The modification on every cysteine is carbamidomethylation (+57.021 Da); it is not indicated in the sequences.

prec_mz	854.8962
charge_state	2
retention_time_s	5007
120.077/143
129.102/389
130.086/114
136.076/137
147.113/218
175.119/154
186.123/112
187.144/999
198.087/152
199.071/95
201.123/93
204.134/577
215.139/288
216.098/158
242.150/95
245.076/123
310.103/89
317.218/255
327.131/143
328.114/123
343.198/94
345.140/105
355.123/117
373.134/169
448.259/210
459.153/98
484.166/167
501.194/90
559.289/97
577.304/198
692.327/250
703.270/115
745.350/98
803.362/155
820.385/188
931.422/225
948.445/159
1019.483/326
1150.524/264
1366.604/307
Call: TLQSEMAQQDEMIGK, 99%
Formula: C69H117N19O27S2
Theoretical neutral mass: 1707.7808 Da
Precursor mass error: -1.7 ppm
Share of listed intensity explained: 83%
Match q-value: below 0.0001
Measured neutral mass: 1707.778 Da
Interpreted peaks: y1-H2O = 129.102, y1-NH3 = 130.086, y1 = 147.113, y2-H2O = 186.123, a2 = 187.144, internal-QS-H2O = 198.087, y2 = 204.134, b2 = 215.139, internal-QS = 216.098, internal-LQ = 242.150, internal-DE = 245.076, y3 = 317.218, internal-QSE-H2O = 327.131, b3 = 343.198, internal-QSE = 345.140, internal-QDE-H2O = 355.123, internal-QDE = 373.134, y4 = 448.259, internal-QQDE = 501.194, y5-H2O = 559.289, y5 = 577.304, y6 = 692.327, y7-NH3 = 803.362, y7 = 820.385, y8-NH3 = 931.422, y8 = 948.445, y9 = 1019.483, y10 = 1150.524, y12 = 1366.604

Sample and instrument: organism=Schistosoma mansoni. Sample conditions: material: male head; time: adult, 45 days after mouse infection; sex: male. Peptides were produced with trypsin as the protease.